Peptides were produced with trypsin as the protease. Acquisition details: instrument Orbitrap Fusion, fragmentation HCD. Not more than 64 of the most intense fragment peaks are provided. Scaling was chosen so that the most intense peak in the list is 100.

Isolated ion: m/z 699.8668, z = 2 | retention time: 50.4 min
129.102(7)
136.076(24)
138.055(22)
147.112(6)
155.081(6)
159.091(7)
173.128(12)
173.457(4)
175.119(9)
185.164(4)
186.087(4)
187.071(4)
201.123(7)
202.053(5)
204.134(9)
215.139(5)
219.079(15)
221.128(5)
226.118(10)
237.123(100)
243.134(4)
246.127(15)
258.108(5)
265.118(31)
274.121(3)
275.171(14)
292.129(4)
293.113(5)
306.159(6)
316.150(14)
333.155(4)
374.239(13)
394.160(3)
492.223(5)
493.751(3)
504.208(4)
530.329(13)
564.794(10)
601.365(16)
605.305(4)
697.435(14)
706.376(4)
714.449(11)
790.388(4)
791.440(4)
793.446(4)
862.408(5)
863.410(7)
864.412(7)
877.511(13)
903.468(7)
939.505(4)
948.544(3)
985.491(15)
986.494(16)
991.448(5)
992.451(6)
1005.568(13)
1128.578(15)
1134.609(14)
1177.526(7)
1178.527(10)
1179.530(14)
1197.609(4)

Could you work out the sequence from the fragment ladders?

For the precursor at m/z 699.8668 in charge state 2+, the neutral mass is 1397.719 Da.

y ladder as read from the C-terminus, with water plus a proton (19.018) as the base:
y1 147.112: +128.094 = K
y2 204.134: +57.022 = G
y3 275.171: +71.037 = A
y4 374.239: +99.068 = V
y? 530.329: +156.090 = possibly R, or G + V
y? 601.365: +71.036 = A
y? 714.449: +113.084 = L/I
y? 877.511: +163.062 = Y
y? 948.544: +71.033 = A
y? 1005.568: +57.024 = G
y? 1134.609: +129.041 = E
From the final y ion to the full peptide (MH+): 264.12 = possibly T + Y

b series read N-terminus first; origin at a proton (1.007):
b2 265.118: +264.111 = possibly T + Y
b3 394.160: +129.042 = E

So far the sequence reads {264.111}EGAYLA{156.090}VAGK, with masses in place of the unread parts. L stands for leucine or isoleucine, which have the same mass.

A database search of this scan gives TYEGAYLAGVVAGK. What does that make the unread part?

- TY: calculated 264.111, observed 264.111
- GV: calculated 156.090, observed 156.090
Calculated mass 1397.719 Da; observed 1397.719 Da.

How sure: 99%
Annotated peaks: a2 237.123, b2 265.118, imm. Y 136.076, y7 601.365, y12 1134.609, y3 275.171, y11 1005.568, y6 530.329, y4 374.239, y9 877.511, y8 714.449, y2 204.134, y1-H2O 129.102, y1 147.112, int. EGA 258.108, int. YE 293.113, int. GAY 292.129, b5-H2O 504.208, int. EG 187.071, y10 948.544, b3 394.160
Likely also present: AM[+15.9949]WEQELGEMR/2 at m/z 698.31, with y1 175.119, b2 219.079, y2 306.159, y4 492.223, y5 605.305, y7 862.408, y8 991.448, y9 1177.526